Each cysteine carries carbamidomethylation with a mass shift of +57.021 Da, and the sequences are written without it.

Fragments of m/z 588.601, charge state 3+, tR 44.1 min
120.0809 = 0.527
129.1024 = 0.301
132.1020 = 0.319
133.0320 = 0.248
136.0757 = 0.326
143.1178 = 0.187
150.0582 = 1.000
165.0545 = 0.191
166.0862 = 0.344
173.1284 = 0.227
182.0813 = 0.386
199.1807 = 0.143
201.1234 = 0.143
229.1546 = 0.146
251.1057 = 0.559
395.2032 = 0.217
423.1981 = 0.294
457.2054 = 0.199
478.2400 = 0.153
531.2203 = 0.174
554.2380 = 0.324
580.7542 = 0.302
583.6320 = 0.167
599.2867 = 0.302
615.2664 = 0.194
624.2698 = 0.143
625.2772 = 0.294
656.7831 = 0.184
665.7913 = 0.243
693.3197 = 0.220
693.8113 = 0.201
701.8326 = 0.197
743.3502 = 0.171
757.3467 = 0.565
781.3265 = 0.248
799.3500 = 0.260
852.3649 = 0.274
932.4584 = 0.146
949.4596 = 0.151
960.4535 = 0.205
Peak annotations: 150.0582 (y1); 251.1057 (y2); 852.3649 (y7); 423.1981 (b4); 554.2380 (b5); 625.2772 (b6); 599.2867 (b11^2); 693.3197 (b13^2); 757.3467 (b14^2); 781.3265 (b8-H2O); 143.1178 (a2); 395.2032 (a4); 173.1284 (internal-SI-CO); 201.1234 (internal-SI)
Proposed sequence: GLDHMASSIERMGQTM - 99%
Modifications: none | Molecular formula: C70H118N22O25S3 | Bond coverage: 8 of 15 | Species: Homo sapiens | Measured neutral mass: 1762.781 Da

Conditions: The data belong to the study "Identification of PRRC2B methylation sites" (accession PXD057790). Species sampled: Homo sapiens. Sample details: strain: HEK 293T; extract: chymotrypsin digest. Peptides were generated by digestion with chymotrypsin. Fragment spectra were generated by HCD and measured on Q Exactive.